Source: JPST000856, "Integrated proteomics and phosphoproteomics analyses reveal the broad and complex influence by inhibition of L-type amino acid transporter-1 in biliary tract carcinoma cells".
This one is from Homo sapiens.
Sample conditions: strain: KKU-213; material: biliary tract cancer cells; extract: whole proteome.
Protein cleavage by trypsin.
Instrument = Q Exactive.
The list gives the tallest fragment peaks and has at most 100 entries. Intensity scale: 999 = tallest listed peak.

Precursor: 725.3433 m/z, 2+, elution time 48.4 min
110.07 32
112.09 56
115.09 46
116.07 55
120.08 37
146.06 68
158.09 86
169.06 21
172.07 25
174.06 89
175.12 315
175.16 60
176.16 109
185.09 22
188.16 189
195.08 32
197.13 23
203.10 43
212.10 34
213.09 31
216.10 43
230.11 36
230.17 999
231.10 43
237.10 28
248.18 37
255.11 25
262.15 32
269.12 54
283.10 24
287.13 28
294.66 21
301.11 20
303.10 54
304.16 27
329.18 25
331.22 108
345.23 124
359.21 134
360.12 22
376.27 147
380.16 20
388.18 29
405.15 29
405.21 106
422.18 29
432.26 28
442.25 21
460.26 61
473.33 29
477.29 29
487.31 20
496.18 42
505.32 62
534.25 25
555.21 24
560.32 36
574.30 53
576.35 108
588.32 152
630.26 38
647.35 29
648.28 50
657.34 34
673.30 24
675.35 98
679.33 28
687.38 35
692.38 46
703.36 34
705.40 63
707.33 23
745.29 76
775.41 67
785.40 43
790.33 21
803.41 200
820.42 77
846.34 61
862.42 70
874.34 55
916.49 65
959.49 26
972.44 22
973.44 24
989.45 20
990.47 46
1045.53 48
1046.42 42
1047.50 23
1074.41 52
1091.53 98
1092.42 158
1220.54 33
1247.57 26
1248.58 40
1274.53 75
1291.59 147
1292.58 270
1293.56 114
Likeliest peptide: [+42.0106]-MEGNRDEAEK[+229.1629]
Posterior probability: 0.99
Modifications: acetylation on the N-terminus and a TMT 6/10/11-plex tag on K10
Theoretical neutral mass: 1448.6768 Da
Matched intensity: 32%
Backbone bonds with an ion: 8 of 9
Species: Homo sapiens
Observed mass: 1448.672 Da
Peak annotations:
230.17 intact tag
376.27 y1
576.35 y3
174.06 b1
820.42 y5
745.29 b6
146.06 a1
705.40 y4
505.32 y2
846.34 a7
112.09 imm(R-NH3)
874.34 b7
303.10 b2
574.30 y8²⁺
1074.41 b9
1046.42 a9
630.26 b5
687.38 y4-H2O
959.49 y6-NH3
360.12 b3
487.31 y2-H2O